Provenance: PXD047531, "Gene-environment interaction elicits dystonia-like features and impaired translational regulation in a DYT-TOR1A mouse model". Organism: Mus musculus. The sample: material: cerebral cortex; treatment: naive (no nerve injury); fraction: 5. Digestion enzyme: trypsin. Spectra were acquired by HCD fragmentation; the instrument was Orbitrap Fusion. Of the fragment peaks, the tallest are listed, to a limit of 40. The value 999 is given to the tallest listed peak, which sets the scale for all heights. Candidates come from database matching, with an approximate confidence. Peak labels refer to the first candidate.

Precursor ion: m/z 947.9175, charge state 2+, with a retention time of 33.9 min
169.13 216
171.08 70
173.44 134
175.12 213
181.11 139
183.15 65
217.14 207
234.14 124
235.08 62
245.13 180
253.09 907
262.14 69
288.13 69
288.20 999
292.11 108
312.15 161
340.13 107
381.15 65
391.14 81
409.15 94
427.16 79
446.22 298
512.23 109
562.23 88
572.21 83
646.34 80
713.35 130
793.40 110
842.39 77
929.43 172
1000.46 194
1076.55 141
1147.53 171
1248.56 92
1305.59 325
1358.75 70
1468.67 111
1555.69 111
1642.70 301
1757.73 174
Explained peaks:
y1 +R	175.12
y2 +L	288.20
y5 +FYD	713.35
y6 +E	842.39
y7 +S	929.43
y8 +A	1000.46
y9 +F	1147.53
y10 +T	1248.56
y11 +G	1305.59
y12 +Y	1468.67
y13 +S	1555.69
y14 +S	1642.70
y15 +D	1757.73
b2 +HD	253.09
b3 +S	340.13
b4 +S	427.16
b2-H2O	235.08
b4-H2O	409.15
b5-H2O	572.21
Candidate peptides:
#1 HDSSYGTFASEFYDLR (0.99)
Molecular formula: C85H115N21O29; Mass error: +1.8 ppm; Share of listed intensity explained: 63%; Bond coverage: 13 of 15; Protein: DOMON domain-containing protein FRRS1L (Frrs1l, B1AXV0); Taxon: Mus musculus; Precursor neutral mass: 1893.820 Da; Residues whose order the peaks leave open: F12-D14